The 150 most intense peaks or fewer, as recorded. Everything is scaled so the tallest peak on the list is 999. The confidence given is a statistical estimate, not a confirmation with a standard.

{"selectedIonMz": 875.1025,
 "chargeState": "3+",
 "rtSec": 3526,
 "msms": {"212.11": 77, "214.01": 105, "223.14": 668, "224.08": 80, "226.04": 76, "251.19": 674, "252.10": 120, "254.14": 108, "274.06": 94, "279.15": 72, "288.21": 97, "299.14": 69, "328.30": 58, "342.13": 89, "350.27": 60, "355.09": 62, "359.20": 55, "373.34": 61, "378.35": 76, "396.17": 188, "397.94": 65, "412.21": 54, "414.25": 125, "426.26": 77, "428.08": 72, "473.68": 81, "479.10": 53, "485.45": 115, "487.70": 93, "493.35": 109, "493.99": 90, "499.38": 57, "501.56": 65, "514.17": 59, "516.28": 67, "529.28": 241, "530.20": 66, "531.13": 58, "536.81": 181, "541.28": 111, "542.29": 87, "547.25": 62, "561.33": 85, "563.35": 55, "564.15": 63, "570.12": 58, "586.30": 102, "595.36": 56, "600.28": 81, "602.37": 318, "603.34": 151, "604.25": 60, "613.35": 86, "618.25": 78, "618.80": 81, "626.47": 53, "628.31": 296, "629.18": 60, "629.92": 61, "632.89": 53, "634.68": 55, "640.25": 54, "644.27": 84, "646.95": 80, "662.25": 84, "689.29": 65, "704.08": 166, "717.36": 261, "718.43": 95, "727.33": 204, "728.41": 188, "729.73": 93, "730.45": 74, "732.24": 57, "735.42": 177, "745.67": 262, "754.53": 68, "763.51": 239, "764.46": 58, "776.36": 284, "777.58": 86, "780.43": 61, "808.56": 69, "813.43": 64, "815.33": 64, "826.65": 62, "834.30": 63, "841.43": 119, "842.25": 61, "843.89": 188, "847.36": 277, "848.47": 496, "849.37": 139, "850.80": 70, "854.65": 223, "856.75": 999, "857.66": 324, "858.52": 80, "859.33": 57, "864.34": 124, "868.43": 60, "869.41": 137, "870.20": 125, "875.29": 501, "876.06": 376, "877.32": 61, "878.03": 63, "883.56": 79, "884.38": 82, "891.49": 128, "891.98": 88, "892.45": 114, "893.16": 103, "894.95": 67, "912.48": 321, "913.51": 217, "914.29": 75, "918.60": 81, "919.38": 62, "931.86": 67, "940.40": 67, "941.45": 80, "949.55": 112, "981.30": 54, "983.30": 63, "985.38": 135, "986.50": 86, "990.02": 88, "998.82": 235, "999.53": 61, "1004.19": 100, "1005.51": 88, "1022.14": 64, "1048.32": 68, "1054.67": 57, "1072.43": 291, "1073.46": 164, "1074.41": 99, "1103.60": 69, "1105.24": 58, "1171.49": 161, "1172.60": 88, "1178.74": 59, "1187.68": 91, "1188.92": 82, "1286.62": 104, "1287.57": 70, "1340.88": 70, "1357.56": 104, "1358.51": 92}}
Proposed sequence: HLYDVVNAPGVTADVSHMDTGAVVR
Certainty: 0.99
Alternatives: none found
Molecular formula: C113H179N33O37S
Theoretical neutral mass: 2622.2860 Da
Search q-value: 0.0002
Peak identities:
a2 223.14
b2 251.19
y2 274.06
y3 373.34
b3-H2O 396.17
b3 414.25
y4-H2O 426.26
y9++ 493.35
b4 529.28
b4 13C 530.20
y10++ 536.81
a5 600.28
y6 602.37
y6 13C 603.34
b5 628.31
b5 13C 629.18
y12++ 644.27
y7 717.36
y7 13C 718.43
b6 or b14++ 727.33
b15++ 776.36
b7 841.43
b7 13C 842.25
y8 848.47
y8 13C 849.37
y17++ 856.75
precursor-H2O+++ 869.41
y18++ 891.98
b8 912.48
b8 13C 913.51
y9 985.38
y9 13C 986.50
y20++ 998.82
y10 1072.43
y10 13C 1073.46
y11 1171.49
y11 13C 1172.60
y12 1286.62
y12 13C 1287.57

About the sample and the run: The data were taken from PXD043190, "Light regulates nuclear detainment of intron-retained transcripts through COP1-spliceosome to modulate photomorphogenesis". In terms of species, the sample is from Arabidopsis thaliana. Recorded for this sample: genotype: DCS6 overexpression (YFP tag); treatment: immunoprecipitation bait DCS6 (YFP tag). Digestion: trypsin. Tandem mass spectra were obtained on Orbitrap Fusion by means of HCD fragmentation. The fragment scans are low resolution (about ±0.5 m/z).